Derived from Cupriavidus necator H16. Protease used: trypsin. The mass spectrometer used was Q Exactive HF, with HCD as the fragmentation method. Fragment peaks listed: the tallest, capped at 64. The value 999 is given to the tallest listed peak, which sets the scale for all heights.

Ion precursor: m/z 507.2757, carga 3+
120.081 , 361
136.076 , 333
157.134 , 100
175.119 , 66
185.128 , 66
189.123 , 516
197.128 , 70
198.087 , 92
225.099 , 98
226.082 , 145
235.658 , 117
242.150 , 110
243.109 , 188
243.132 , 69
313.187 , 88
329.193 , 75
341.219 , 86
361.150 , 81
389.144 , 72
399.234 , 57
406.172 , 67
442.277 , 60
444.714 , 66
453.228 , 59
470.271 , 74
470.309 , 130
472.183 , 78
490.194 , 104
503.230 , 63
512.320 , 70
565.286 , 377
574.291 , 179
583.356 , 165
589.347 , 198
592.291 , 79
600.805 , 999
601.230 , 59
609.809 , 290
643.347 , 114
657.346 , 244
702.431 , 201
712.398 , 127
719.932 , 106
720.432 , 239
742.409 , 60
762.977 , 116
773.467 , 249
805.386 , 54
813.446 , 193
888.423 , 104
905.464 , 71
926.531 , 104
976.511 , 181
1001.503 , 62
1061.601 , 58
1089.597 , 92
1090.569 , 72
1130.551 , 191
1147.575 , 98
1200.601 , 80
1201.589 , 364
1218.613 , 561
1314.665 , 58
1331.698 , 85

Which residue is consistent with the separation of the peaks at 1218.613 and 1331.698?
The spacing comes out at 113.085. That corresponds to leucine or isoleucine (L/I), residue mass 113.084.

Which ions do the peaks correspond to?
189.123 (y(2)), 243.109 (b(2)), 406.172 (b(3)), 453.228 (b(7)^2+), 1147.575 (b(9)), 574.291 (b(9)^2+), 1218.613 (b(10)), 609.809 (b(10)^2+), 1331.698 (b(11)), 225.099 (b(2)-H2O), 226.082 (b(2)-NH3), 389.144 (b(3)-NH3), 490.194 (b(4)-NH3), 888.423 (b(7)-NH3), 444.714 (b(7)-NH3^2+), 1001.503 (b(8)-NH3), 1130.551 (b(9)-NH3), 565.286 (b(9)-H2O^2+), 1200.601 (b(10)-H2O), 1201.589 (b(10)-NH3), 600.805 (b(10)-H2O^2+), 1314.665 (b(11)-NH3), 657.346 (b(11)-H2O^2+), 157.134 (AI-CO internal), 185.128 (AI internal), 243.132 (EL internal), 399.234 (ELR internal), 470.271 (RIEA internal), 512.320 (ELRI internal), 136.076 (imm(Y))

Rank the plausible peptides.
QNYTELRIEAIVA
Confidence: 0.99
Other possibilities: none

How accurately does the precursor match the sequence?
Theoretical m/z 507.2753; mass error +0.7 ppm.

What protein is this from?
Large ribosomal subunit protein bL21 (rplU, Q0K6P4), residues 91 to 103.

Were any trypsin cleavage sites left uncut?
n = 1; after R7.